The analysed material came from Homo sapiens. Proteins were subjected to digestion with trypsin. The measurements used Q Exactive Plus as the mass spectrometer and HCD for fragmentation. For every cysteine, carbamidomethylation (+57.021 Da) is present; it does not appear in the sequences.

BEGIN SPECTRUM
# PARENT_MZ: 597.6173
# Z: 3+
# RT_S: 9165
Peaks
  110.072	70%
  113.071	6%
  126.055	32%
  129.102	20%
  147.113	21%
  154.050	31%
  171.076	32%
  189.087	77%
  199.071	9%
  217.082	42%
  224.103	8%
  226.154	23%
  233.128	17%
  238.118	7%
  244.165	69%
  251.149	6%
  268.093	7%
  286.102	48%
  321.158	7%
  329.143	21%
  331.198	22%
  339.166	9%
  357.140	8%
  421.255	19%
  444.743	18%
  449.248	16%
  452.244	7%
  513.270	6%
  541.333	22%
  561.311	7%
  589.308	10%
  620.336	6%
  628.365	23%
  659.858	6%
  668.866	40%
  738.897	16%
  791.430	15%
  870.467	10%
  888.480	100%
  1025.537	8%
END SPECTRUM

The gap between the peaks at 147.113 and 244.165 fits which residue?
Delta = 97.052; match: proline (P) (residue mass 97.053).

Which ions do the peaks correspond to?
147.113 y1, 244.165 y2, 331.198 y3, 541.333 y5, 628.365 y6, 791.430 y7, 888.480 y8, 444.743 y8++, 1025.537 y9, 513.270 y9++, 620.336 y11++, 668.866 y12++, 217.082 b2, 129.102 y1-H2O, 226.154 y2-H2O, 870.467 y8-H2O, 659.858 y12-H2O++, 738.897 y14-H3PO4++, 199.071 b2-H2O, 286.102 b3-H3PO4, 357.140 b4-H3PO4, 189.087 a2, 251.149 internal LH, 449.248 internal PTLH, 110.072 Imm-H

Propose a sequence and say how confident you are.
SES(+79.97)APTLHPYSPLSPK
Certainty: 95%

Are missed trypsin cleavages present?
Count: 0.

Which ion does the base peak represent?
m/z 888.480 = y8; the last 8 residues (PYSPLSPK), charge 1+.

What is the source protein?
RelA-associated inhibitor (PPP1R13L, Q8WUF5), residues 100 to 115.

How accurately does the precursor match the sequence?
The computed m/z is 597.6169; the error is therefore +0.7 ppm.